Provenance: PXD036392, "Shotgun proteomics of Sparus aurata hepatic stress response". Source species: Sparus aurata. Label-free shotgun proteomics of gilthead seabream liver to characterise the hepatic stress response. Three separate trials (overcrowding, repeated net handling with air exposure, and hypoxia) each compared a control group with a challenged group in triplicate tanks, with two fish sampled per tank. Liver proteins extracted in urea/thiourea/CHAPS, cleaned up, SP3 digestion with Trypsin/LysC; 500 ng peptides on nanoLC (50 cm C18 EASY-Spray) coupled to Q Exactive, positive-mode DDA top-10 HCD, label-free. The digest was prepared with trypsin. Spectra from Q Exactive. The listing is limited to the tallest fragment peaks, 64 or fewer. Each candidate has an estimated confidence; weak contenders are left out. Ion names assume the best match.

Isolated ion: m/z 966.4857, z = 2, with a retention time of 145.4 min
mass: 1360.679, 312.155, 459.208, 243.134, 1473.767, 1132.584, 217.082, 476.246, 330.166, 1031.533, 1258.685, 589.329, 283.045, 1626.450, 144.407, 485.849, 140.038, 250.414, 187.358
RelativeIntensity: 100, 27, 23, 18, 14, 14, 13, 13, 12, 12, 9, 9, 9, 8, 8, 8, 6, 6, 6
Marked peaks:
| m/z | ion |
|---|---|
| 217.082 | b2 |
| 243.134 | int LE |
| 312.155 | b3-H2O |
| 330.166 | b3 |
| 459.208 | b4 |
| 476.246 | y4 |
| 589.329 | y5 |
| 1031.533 | y9 |
| 1132.584 | y10 |
| 1360.679 | y12 |
| 1473.767 | y13 |
Putative peptide: DTLELPMTAEELLAETR
Match probability: 0.99
PTMs: none
Chemical formula: C82H138N20O31S
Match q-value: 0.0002
Taxon: Sparus aurata
Measured neutral mass: 1930.957 Da